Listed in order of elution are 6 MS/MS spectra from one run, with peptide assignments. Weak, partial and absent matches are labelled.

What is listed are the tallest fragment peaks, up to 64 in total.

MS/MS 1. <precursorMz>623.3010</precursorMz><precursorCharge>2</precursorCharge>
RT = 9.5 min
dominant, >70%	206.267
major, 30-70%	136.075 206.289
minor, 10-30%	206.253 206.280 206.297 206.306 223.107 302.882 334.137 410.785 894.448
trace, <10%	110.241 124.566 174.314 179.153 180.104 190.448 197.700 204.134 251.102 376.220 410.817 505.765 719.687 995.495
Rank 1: YSTSSSSGLTAGK [strong]
Intensity explained: 25%
Backbone bonds with an ion: 4 of 12
From protein: MICOS complex subunit Mic60 (Immt, Q8CAQ8)
Residues: 33-45
Observed mass: 1244.587 Da
Fragment ions: 136.075 [imm. Y] | 204.134 [y2] | 223.107 [a2] | 251.102 [b2] | 334.137 [b3-H2O] | 376.220 [y4] | 894.448 [y10] | 995.495 [y11]

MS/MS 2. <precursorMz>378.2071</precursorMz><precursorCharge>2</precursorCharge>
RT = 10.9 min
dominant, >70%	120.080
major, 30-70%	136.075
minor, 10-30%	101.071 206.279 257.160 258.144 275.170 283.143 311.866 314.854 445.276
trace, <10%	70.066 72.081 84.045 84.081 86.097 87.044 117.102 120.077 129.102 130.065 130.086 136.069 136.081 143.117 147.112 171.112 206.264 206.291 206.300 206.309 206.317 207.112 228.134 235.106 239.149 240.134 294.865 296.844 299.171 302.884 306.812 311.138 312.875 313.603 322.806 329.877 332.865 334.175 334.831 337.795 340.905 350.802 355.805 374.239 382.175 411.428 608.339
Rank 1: (pyro)-QVNGVQK [very weak]
Observed mass: 754.400 Da
Fragment ions: 72.081 [imm. V] | 84.045 [a1] | 84.081 [imm. K-NH3] | 101.071 [imm. Q] | 129.102 [y1-H2O] | 130.086 [y1-NH3] | 147.112 [y1] | 257.160 [y2-H2O] | 258.144 [y2-NH3] | 275.170 [y2] | 374.239 [y3] | 382.175 [b4]

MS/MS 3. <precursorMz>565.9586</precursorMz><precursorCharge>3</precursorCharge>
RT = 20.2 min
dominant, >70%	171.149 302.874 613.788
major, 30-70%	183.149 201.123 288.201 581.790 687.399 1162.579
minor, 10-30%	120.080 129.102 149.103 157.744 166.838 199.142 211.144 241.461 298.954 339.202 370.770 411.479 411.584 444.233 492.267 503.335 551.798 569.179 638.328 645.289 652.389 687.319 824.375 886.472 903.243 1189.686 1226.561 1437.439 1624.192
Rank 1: no reliable match
Observed mass: 1694.854 Da

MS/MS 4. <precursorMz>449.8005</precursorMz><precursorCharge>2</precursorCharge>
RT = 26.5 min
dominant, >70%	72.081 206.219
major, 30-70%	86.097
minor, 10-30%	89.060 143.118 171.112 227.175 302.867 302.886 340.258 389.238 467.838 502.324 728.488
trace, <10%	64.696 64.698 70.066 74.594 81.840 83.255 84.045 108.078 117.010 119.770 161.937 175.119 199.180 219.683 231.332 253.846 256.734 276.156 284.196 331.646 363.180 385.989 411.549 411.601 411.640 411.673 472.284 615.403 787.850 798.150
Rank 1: VALLLLEK [moderate]
Observed mass: 897.586 Da
Fragment ions: 72.081 [imm. V] | 84.045 [imm. E-H2O] | 86.097 [imm. L/I] | 143.118 [a2] | 171.112 [b2] | 199.180 [internal-LL-CO] | 227.175 [internal-LL] | 276.156 [y2] | 284.196 [b3] | 340.258 [internal-LLL] | 389.238 [y3] | 502.324 [y4] | 615.403 [y5] | 728.488 [y6]

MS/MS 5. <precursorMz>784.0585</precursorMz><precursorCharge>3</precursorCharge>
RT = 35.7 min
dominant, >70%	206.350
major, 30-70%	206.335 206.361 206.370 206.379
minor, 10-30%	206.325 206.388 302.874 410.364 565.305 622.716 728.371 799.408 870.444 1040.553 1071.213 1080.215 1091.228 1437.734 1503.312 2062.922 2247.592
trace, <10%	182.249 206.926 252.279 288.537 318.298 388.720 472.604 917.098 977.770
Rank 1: LAAC(cam)FLDSM(ox)ATLGLAAYGYGIR [strong]
Intensity explained: 17%
Backbone bonds with an ion: 5 of 21
Observed mass: 2349.154 Da
Fragment ions: 565.305 [y5] | 728.371 [y6] | 799.408 [y7] | 870.444 [y8] | 1040.553 [y10]

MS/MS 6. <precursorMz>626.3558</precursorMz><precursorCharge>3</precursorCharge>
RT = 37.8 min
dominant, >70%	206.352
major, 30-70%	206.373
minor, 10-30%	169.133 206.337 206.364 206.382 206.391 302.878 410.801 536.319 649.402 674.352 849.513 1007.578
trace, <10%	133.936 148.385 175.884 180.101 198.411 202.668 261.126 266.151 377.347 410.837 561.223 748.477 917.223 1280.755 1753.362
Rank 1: LM(ox)ITGAAPVSATVLTFLR [strong]
Intensity explained: 18%
Backbone bonds with an ion: 7 of 17
From protein: Long-chain-fatty-acid--CoA ligase 1 (Acsl1, P41216)
Residues: 431-448
Observed mass: 1876.046 Da
Fragment ions: 261.126 [b2] | 536.319 [y4] | 649.402 [y5] | 674.352 [b7] | 748.477 [y6] | 849.513 [y7] | 1007.578 [y9]

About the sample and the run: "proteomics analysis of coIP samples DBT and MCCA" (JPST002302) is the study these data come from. Sample species: Mus musculus. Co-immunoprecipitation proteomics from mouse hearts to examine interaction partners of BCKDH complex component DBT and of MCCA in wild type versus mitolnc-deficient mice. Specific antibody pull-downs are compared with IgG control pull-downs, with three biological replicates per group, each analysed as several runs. Conditions of this sample: genotype: wild type; treatment: IgG control pull-down. Digest: trypsin. Setup: Q Exactive, HCD.